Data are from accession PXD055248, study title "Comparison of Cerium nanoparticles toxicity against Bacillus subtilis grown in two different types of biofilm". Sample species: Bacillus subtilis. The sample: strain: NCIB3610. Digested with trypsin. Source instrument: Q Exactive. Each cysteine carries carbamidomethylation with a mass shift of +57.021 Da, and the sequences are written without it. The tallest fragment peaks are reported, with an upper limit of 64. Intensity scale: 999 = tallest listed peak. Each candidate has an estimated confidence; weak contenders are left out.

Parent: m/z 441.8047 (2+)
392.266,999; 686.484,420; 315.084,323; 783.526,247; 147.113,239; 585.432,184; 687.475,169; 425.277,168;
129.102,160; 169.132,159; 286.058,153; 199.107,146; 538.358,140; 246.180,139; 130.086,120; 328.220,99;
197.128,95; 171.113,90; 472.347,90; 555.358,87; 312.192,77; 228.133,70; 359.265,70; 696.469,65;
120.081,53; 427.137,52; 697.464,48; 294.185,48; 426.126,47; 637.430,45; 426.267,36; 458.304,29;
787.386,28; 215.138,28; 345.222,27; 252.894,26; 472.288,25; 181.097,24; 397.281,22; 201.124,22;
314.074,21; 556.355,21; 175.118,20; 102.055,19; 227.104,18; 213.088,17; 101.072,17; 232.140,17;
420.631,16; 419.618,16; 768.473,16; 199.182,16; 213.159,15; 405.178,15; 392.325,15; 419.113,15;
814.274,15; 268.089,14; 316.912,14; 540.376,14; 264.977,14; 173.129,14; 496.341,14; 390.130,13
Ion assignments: 147.11 -> y1 +K | 246.18 -> y2 +V | 359.27 -> y3 +I | 472.35 -> y4 +L | 585.43 -> y5 +L | 686.48 -> y6 +T | 783.53 -> y7 +P | 392.27 -> y7^2 | 197.13 -> b2 +VP | 637.43 -> b6 | 129.10 -> y1-18 | 130.09 -> y1-17 | 169.13 -> a2 | 171.11 -> int. PT-28 | 181.10 -> int. PT-18 | 199.11 -> int. PT | 213.16 -> int. IV | 215.14 -> int. TL | 312.19 -> int. PTL | 328.22 -> int. TLL | 425.28 -> int. PTLL | 538.36 -> int. PTLLI
Proposed sequence: VPTLLIVK
ID confidence: 99%
Modified residues: none
Elemental formula: C43H79N9O10
Monoisotopic mass: 881.5950 Da
Precursor error: -0.2 ppm
Explained intensity: 69%
Protein: Minor extracellular protease Vpr (vpr, P29141)
Position in protein: 696-703
Organism: Bacillus subtilis
Measured neutral mass: 881.595 Da
Order not fixed by the main ion series: none